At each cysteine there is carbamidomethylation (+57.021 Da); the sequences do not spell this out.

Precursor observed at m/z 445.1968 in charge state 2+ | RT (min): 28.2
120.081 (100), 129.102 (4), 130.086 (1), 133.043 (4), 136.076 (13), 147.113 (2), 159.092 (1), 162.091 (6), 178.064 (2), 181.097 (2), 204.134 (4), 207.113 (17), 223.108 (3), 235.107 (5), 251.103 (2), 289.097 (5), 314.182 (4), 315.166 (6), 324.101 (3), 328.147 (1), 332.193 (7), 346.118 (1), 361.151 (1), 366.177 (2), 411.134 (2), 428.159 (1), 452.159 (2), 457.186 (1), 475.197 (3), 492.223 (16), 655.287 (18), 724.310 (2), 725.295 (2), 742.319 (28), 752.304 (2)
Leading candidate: FSYCQGK
Reliability: 99%
Alternatives: none
Formula: C39H56N10O12S | Theoretical neutral mass: 888.3800 Da | Precursor mass error: -1.1 ppm | Bond coverage: 6 of 6 | Neutral mass: 888.379 Da | Termini: one end was not made by the enzyme | Stretches of unproven order: none
Assigned peaks: 147.113 is y1, 204.134 is y2, 332.193 is y3, 492.223 is y4, 655.287 is y5, 328.147 is y5^2, 742.319 is y6, 235.107 is b2, 129.102 is y1-H2O, 130.086 is y1-NH3, 314.182 is y3-H2O, 315.166 is y3-NH3, 475.197 is y4-NH3, 724.310 is y6-H2O, 725.295 is y6-NH3, 207.113 is a2, 223.108 is int(SY-CO), 251.103 is int(SY), 289.097 is int(CQ), 324.101 is int(YC), 346.118 is int(CQG), 411.134 is int(SYC), 452.159 is int(YCQ), 120.081 is imm F, 133.043 is imm C(cam), 136.076 is imm Y

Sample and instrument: Protease for the digest: trypsin. Instrument: Orbitrap Exploris 480, HCD.